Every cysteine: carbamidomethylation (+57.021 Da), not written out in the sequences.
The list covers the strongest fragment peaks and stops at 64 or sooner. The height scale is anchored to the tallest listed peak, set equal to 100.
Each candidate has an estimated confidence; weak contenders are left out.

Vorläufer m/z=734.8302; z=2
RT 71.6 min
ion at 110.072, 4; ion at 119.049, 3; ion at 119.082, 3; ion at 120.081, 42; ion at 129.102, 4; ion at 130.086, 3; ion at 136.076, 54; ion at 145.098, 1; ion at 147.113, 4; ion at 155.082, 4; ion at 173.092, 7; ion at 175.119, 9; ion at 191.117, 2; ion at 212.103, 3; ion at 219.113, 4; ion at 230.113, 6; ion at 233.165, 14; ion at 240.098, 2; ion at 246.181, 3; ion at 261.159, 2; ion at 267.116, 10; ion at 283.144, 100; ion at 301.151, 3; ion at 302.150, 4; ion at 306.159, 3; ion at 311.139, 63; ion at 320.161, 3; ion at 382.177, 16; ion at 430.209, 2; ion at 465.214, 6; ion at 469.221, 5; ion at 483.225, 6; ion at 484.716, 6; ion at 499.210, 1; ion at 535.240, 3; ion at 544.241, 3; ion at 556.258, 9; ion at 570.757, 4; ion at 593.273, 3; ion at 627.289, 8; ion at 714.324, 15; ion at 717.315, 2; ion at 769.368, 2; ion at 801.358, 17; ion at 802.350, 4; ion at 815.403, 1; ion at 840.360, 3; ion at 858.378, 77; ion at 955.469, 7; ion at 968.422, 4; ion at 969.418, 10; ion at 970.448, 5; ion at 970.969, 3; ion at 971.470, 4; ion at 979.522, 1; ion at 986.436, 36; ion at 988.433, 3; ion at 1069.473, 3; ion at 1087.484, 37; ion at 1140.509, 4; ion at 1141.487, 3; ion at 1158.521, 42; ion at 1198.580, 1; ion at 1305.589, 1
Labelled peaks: y1 +R (175.119), y2 +M (306.159), y3 +Y (469.221), y4 +S (556.258), y5 +A (627.289), y6 +S (714.324), y7 +S (801.358), y8 +G (858.378), y9 +Q (986.436), y10 +T (1087.484), y10^2 (544.241), y11 +A (1158.521), y12 +F (1305.589), b2 +YF (311.139), b3 +A (382.177), b4 +T (483.225), y8-H2O (840.360), y9-H2O (968.422), y9-NH3 (969.418), y9-H2O^2 (484.716), y10-H2O (1069.473), y10-H2O^2 (535.240), y11-H2O (1140.509), y11-NH3 (1141.487), y11-H2O^2 (570.757), b4-H2O (465.214), b5-H2O (593.273), a2 (283.144), internal AT-CO (145.098), internal AT-H2O (155.082), internal AT (173.092), internal FA-CO (191.117), internal TQ-H2O (212.103), internal FA (219.113), internal TQ (230.113), internal ATQ (301.151), internal FAT-H2O (302.150), internal FAT (320.161), immonium F (120.081), immonium Y (136.076)
Ranking: {"YFATQGSSASYMR": "99%"}
Elemental formula: C64H93N17O21S | Monoisotopic mass: 1467.6453 Da | Error: +0.4 ppm | Share of listed intensity explained: 88% | Backbone bonds with an ion: 12 of 12 | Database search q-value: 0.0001 | Residues the ladder does not order: none

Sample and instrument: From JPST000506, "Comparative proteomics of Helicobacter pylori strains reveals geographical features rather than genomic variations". Cleavage enzyme: trypsin.